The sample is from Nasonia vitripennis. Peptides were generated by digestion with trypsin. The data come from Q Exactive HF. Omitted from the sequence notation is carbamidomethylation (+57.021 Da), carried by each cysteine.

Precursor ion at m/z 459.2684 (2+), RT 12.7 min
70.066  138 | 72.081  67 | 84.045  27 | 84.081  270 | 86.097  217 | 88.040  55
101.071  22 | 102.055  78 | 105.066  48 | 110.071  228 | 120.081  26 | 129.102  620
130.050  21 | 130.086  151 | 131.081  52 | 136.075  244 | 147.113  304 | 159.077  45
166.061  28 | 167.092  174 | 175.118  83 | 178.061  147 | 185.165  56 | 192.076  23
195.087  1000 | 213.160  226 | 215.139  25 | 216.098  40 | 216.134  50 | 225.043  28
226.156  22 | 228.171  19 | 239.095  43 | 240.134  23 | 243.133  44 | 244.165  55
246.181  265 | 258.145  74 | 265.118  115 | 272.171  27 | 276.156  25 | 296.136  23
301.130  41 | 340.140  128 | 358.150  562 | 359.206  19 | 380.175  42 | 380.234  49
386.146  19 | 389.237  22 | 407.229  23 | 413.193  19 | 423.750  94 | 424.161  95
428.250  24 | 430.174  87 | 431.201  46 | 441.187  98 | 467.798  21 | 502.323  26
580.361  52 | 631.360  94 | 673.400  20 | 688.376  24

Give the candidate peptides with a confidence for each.
* ASKELIEK, 99%

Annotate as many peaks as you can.
147.11: y1
276.16: y2
389.24: y3
502.32: y4
631.36: y5
380.23: y6^2
423.75: y7^2
159.08: b2
129.10: y1-H2O
130.09: y1-NH3
258.15: y2-H2O
131.08: a2
84.05: imm. E-H2O
84.08: imm. K-NH3
86.10: imm. L/I
102.06: imm. E

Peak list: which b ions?
b2.

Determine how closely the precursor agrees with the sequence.
Calculated m/z 459.2687 implies an error of -0.8 ppm.

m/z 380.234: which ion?
The ion y6^2 gives the peak at m/z 380.234; it corresponds to the last 6 residues (KELIEK), charge 2+.

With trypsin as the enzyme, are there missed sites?
Uncut after K3; total 1.